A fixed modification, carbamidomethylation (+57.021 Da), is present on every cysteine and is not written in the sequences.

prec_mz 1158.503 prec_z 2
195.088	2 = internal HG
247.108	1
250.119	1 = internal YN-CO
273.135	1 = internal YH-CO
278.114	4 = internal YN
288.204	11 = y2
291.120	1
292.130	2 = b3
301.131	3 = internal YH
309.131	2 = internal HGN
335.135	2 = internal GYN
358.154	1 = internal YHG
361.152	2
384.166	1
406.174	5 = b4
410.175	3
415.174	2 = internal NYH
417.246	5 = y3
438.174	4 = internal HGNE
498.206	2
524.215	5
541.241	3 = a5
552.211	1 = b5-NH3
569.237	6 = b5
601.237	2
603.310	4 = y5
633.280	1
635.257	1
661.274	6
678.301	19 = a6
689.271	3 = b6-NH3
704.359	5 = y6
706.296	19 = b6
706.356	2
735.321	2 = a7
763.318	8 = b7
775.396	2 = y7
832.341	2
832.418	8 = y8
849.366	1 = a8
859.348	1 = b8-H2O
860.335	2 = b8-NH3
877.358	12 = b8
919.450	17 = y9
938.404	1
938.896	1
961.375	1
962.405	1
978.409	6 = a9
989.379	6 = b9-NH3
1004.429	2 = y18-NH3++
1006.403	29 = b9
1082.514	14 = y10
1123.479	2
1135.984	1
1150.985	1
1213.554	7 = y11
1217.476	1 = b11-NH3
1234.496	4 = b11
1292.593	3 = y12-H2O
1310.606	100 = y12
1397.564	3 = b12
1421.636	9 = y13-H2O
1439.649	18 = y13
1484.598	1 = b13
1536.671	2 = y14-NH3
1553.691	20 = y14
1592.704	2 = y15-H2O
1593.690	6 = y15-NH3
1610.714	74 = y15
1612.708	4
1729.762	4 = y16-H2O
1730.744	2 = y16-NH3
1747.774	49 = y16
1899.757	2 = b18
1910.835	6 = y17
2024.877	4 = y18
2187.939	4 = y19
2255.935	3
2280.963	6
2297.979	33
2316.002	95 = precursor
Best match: AGYNYHGNEPMYSGATGEELR, almost certain, 99%
PTMs: none; Molecular formula: C99H142N28O35S; Matched intensity: 88%; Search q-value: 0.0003; Protein match: DNA-directed RNA polymerase I subunit RPA135 (RPA135, P22138); Species: Saccharomyces cerevisiae; Order taken from the database: A1-G2, G17-E18, L20-R21

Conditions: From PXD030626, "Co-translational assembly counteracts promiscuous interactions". The sample was sourced from Saccharomyces cerevisiae. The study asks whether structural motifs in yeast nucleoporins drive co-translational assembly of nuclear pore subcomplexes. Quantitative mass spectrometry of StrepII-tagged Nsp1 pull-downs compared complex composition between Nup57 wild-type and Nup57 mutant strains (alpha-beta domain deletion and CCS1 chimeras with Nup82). Recorded for this sample: material: affinity pull-down eluate. Proteolysis: trypsin. Instrument of acquisition: Orbitrap Fusion Lumos. Fragment m/z values are singly charged equivalents where a charge could be assigned, and as recorded otherwise.